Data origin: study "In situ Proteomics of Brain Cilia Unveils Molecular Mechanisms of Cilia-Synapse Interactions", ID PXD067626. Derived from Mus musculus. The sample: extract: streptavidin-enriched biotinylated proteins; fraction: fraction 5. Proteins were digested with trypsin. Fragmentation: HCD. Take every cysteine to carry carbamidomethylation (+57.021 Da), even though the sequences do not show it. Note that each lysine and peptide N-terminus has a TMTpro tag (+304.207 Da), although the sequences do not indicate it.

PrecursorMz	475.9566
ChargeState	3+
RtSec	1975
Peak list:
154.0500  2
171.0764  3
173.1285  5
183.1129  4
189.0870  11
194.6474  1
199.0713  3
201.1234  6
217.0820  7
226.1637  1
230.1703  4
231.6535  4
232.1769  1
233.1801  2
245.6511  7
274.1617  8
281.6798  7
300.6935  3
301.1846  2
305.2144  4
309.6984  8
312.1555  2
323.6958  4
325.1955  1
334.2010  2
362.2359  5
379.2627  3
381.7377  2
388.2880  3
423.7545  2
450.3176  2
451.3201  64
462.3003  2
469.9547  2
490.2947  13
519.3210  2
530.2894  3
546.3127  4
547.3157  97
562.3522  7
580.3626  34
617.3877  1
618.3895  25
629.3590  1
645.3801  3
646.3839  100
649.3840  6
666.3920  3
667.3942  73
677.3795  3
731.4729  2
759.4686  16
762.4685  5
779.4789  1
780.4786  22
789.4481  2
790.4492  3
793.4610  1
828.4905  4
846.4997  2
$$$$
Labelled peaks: y1 451.3201, y1^2 226.1637, y2 580.3626, y3 667.3942, y3^2 334.2010, y4 780.4786, b1 362.2359, b2 490.2947, b3 547.3157, b4 646.3839, b5 759.4686, b6 846.4997, y2-18 562.3522, y2-18^2 281.6798, y3-18 649.3840, y3-18^2 325.1955, y4-18 762.4685, y4-18^2 381.7377, b3-17 530.2894, b4-17 629.3590, b6-18 828.4905, a2 462.3003, a3 519.3210, a4 618.3895, a5 731.4729, precursor-18^3 469.9547, int. LS-28 173.1285, int. LS-18 183.1129, int. SE-28 189.0870, int. SE-18 199.0713, int. LS 201.1234, int. SE 217.0820, whole tag 305.2144
ID: GQGVLSEK (confident)
Modified residues: only the fixed ones; Formula: C50[13C]14H110N12[15N]4O19; Error: -0.3 ppm; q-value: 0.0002; From protein: Receptor expression-enhancing protein 2 (Reep2, Q8VCD6); Position in protein: 140-147; Neutral mass: 1424.848 Da